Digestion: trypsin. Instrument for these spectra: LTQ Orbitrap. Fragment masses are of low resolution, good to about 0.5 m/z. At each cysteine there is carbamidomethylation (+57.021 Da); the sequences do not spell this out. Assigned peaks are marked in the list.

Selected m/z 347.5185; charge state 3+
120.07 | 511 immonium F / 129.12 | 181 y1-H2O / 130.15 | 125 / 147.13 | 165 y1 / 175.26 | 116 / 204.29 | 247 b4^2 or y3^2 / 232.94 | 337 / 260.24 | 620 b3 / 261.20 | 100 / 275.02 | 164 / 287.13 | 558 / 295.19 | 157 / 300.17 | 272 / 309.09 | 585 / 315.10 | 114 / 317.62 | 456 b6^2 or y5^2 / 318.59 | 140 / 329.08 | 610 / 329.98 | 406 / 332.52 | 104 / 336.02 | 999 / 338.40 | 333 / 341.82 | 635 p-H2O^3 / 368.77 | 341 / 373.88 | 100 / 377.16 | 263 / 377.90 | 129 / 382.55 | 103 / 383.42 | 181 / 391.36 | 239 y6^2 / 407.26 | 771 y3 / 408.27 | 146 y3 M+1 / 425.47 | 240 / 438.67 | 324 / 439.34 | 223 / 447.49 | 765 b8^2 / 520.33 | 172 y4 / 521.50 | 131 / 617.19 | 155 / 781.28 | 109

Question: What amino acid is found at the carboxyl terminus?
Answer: It is lysine (K).

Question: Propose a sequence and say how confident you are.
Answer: GDSFNLIFK
Match confidence: 85%
Alternatives: FKDENFIK, 10%

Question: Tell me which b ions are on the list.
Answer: b3 and b8.

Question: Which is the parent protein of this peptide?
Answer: Uncharacterized protein (AN1_LOCUS14772, A0A654FI68), residues 34 to 42.